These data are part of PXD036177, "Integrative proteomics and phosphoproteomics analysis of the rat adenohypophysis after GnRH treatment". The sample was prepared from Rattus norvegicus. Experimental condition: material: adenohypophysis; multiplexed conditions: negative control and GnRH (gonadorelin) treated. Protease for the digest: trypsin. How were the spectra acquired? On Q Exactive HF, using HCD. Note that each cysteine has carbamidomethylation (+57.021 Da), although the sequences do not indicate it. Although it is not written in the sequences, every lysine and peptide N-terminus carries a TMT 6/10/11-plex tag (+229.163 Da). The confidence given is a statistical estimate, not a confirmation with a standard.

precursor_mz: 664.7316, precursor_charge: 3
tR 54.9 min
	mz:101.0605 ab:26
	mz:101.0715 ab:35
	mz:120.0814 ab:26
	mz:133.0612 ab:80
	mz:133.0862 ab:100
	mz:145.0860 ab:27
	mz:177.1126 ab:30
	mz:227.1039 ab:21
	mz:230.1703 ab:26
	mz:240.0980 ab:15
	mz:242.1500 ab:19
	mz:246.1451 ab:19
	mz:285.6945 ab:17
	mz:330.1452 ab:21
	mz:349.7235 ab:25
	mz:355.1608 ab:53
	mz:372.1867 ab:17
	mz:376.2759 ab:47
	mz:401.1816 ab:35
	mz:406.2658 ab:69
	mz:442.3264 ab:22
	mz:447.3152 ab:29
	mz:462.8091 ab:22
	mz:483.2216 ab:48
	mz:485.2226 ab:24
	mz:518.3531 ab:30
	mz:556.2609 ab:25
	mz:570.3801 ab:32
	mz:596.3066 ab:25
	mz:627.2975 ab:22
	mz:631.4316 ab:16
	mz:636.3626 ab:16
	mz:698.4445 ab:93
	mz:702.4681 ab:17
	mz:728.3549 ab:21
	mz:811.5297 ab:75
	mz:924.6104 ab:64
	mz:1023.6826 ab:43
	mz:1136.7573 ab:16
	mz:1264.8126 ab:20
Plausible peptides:
  VLQQLLVLQPEQQLN (0.99)
PTMs: only the fixed ones
Formula: C87[13C]4H155N22[15N]O26
Precursor mass error: +5.6 ppm
Matched intensity: 49%
From protein: Phosphatidate cytidylyltransferase 1 (Cds1, O35052)
Residues: 426-440
Species: Rattus norvegicus
Measured neutral mass: 1991.173 Da
Identified fragments: y1 = 133.0612; y2 = 246.1451; y6 = 728.3549; b2 = 442.3264; b3 = 570.3801; b4 = 698.4445; b5 = 811.5297; b6 = 924.6104; b7 = 1023.6826; b8 = 1136.7573; b9 = 1264.8126; internal-QPE = 355.1608; internal-QPEQ = 483.2216; internal-PEQQL = 596.3066; immonium Q = 101.0715; whole tag = 230.1703